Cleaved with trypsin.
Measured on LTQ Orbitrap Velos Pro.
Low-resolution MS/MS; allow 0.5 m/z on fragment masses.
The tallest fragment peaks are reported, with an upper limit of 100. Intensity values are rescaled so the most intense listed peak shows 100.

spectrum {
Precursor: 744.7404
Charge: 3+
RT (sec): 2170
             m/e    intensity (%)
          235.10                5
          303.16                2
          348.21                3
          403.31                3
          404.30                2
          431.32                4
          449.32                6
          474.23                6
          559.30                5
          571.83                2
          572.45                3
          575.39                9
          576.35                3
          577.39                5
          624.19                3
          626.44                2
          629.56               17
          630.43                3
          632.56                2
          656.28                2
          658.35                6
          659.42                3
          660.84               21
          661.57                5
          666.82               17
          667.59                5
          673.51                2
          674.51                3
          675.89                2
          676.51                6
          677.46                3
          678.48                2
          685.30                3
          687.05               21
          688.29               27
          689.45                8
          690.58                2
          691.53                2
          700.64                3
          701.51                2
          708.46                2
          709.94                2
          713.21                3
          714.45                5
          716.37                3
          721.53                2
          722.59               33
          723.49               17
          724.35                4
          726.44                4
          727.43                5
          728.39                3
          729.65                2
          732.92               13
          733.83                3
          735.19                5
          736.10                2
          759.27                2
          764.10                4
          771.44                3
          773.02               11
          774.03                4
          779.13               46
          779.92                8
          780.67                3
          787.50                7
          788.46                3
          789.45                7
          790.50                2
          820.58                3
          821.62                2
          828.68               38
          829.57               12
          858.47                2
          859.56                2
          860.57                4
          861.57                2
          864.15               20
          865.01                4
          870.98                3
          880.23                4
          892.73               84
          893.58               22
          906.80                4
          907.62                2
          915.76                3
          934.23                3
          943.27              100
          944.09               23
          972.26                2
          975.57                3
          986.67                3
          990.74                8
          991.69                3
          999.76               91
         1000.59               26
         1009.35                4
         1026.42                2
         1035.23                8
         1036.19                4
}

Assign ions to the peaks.
403.31 y3; 474.23 y4; 575.39 y5; 787.50 y7; 858.47 y8; 986.67 y9; 629.56 y11 2+; 687.05 y12 2+; 722.59 y13 2+; 779.13 y14 2+; 828.68 y15 2+; 864.15 y16 2+; 892.73 y17 2+; 943.27 y18 2+; 999.76 y19 2+; 666.82 y19 3+; 1035.23 y20 2+; 235.10 b2; 348.21 b3; 449.32 b4; 577.39 b6; 676.51 b7; 789.45 b8; 860.57 b9; 975.57 b10; 773.02 b15 2+; 688.29 y6 or b13 2+; 576.35 y5 M+1; 677.46 b7 M+1; 788.46 y7 M+1; 790.50 b8 M+1; 861.57 b9 M+1

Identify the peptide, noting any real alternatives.
- YALTGAVIADDRQAVLTALDR (almost certain)

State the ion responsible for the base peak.
The ion at m/z 943.27 is y18 2+, corresponding to the last 18 residues (TGAVIADDRQAVLTALDR), charge 2+.

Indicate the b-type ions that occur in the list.
b2, b3, b4, b6, b7, b8, b9, b10 and b15.

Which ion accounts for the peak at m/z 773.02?
The ion at m/z 773.02 is b15 2+, corresponding to the first 15 residues (YALTGAVIADDRQAV), charge 2+.

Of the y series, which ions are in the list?
y3, y4, y5, y7, y8, y9, y11, y12, y13, y14, y15, y16, y17, y18, y19 and y20.